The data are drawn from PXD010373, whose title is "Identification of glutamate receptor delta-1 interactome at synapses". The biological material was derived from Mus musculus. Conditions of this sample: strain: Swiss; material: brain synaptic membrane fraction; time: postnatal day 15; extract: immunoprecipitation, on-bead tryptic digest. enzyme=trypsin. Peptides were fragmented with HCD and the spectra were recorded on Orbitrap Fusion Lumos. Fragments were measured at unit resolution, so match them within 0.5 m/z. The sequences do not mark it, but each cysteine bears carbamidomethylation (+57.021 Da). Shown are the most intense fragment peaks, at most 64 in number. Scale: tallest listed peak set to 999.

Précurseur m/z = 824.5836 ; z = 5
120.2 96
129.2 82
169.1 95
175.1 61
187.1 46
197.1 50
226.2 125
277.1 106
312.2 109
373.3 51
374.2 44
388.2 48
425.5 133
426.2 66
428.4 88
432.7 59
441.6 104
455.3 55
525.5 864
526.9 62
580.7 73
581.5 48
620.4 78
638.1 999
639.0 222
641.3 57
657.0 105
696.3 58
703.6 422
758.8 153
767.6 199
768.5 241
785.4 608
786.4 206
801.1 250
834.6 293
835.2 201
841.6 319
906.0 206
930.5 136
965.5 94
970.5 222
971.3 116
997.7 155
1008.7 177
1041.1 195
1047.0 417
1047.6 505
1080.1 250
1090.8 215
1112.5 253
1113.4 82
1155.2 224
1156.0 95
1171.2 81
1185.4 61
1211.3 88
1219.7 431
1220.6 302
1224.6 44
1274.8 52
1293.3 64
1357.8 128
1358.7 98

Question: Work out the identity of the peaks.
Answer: imm F (120.2), y(1) (175.1), y(2) (312.2), y(3) (425.5), y(7)^2+ (428.4), b(10)^2+ (441.6), y(9)^2+ (525.5), y(11)^2+ (638.1), b(14)^2+ (657.0), b(8)-H2O (696.3), y(12)^2+ (703.6), b(9) (785.4), b(9) 13C (786.4), y(14)^2+ (841.6), y(15)^2+ (906.0), y(25)^3+ or y(16)^2+ (970.5), b(20)^2+ (997.7), y(26)^3+ (1008.7), y(27)^3+ (1047.0), y(28)^3+ (1080.1), b(22)^2+ (1090.8), y(29)^3+ (1112.5), b(23)^2+ (1155.2), y(20)^2+ (1171.2), b(24)^2+ (1219.7), y(11) (1274.8), b(25)^2+ (1293.3), b(26)^2+ (1357.8)

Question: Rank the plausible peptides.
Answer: GSGEKPASAPVDDTESLHSQGEEEFEMPQPPHGHVLHR 0.99

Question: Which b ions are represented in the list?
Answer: b9, b10, b14, b20, b22, b23, b24, b25 and b26.

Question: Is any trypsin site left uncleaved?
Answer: It has none.

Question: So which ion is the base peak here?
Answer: The ion y(11)^2+ gives the peak at m/z 638.1; it corresponds to the last 11 residues (PQPPHGHVLHR), charge 2+.